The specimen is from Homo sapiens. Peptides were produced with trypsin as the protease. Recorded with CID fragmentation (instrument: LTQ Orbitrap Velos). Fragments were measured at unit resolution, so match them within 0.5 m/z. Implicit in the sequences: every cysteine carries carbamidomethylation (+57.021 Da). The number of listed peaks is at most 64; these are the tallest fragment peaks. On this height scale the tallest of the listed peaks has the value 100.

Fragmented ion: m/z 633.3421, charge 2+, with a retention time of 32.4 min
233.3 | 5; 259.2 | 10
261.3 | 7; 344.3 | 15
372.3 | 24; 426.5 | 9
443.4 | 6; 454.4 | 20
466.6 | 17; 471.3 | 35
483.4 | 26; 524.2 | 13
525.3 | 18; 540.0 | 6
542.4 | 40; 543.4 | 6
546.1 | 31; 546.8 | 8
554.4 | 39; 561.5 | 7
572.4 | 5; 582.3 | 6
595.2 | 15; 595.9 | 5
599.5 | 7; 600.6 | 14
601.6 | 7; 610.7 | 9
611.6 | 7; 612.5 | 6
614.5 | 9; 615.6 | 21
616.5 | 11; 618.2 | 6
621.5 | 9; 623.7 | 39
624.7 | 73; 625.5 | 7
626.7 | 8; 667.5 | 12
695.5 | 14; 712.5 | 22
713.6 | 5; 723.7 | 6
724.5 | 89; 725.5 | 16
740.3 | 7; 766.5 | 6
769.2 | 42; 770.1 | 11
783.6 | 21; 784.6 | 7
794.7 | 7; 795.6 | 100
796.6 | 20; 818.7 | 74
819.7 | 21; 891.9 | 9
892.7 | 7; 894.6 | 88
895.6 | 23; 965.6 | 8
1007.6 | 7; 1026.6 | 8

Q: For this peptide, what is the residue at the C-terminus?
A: K, that is, lysine.

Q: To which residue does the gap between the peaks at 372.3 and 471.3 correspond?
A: Gap of 99.0 observed, consistent with residue mass 99.1 for valine (V).

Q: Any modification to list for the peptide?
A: Yes, this peptide carries a heavy SILAC label on K13.

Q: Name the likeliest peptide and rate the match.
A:
* SGNIVAGIANESK(+6.02): confident, 99%

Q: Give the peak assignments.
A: [(259.2, "b3"), (344.3, "a4"), (372.3, "b4"), (443.4, "a5"), (454.4, "b5-NH3"), (471.3, "b5"), (483.4, "y4"), (525.3, "b6-NH3"), (542.4, "b6"), (543.4, "b6 13C"), (554.4, "y5"), (561.5, "y11++"), (582.3, "b7-NH3"), (599.5, "b7"), (624.7, "prec-H2O++"), (667.5, "y6"), (695.5, "b8-NH3"), (712.5, "b8"), (713.6, "b8 13C"), (724.5, "y7"), (725.5, "y7 13C"), (766.5, "b9-NH3"), (783.6, "b9"), (784.6, "b9 13C"), (795.6, "y8"), (796.6, "y8 13C"), (894.6, "y9"), (895.6, "y9 13C"), (1007.6, "y10"), (1026.6, "b11")]

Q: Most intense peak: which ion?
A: The peak at m/z 795.6 is y8: the last 8 residues (AGIANESK), charge 1+.

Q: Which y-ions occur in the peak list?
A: y4, y5, y6, y7, y8, y9, y10 and y11.